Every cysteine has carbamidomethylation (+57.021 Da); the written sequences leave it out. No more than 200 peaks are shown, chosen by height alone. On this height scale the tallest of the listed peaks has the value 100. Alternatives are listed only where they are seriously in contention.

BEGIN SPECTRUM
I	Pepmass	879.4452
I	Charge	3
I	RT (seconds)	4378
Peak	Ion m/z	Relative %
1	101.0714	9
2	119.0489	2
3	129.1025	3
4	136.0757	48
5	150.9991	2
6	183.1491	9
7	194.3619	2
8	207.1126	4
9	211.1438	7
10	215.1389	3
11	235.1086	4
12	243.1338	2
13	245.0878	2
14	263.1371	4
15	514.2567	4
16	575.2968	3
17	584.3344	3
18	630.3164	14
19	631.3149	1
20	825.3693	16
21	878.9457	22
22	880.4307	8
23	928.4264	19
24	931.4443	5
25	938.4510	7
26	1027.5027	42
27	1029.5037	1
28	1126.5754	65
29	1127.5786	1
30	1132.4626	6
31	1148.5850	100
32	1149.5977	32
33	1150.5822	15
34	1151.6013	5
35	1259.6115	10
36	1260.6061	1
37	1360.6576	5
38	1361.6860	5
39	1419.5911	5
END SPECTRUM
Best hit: KGIEGVNDDVVYAQPLIYCHFAK
Certainty: fairly high, 90%
Formula: C120H182N30O35S
Theoretical neutral mass: 2635.3105 Da
Precursor error: +1.3 ppm
Bond coverage: 8 of 22
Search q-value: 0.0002
Protein match: Male fertility factor kl5 (kl-5, Q5LJN5)
Protein positions: 2811-2833
Species: Drosophila melanogaster
Labelled peaks:
  1148.59 y9
  1126.58 b11
  136.08 Y immonium
  1027.50 b10
  1149.60 y9 isotope
  928.43 b9
  825.37 y6
  630.32 y10-NH3++
  1259.61 y10-NH3
  101.07 Q immonium
  183.15 int(PL-CO)
  211.14 int(PL)
  938.45 y7
  1360.66 b13
  235.11 int(YA)
  207.11 int(YA-CO)
  263.14 int(VY)
  514.26 b10++
  584.33 b6
  129.10 y1-H2O
  243.13 y4-NH3++
  1260.61 y10-NH3 isotope
  1127.58 b11 isotope

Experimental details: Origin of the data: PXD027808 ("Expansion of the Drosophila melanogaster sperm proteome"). Source organism: Drosophila melanogaster. Sperm in LDS buffer with reducing agent, 1D SDS-PAGE, in-gel trypsin digestion; nano C18 EASY-spray column, 120 min acetonitrile gradient; Q Exactive, data-dependent Top 20 MS/MS. Recorded for this sample: strain: w1118; material: sperm from seminal vesicles; time: 7 days old; medium: cornmeal medium. The digestion used trypsin. Instrument: Q Exactive.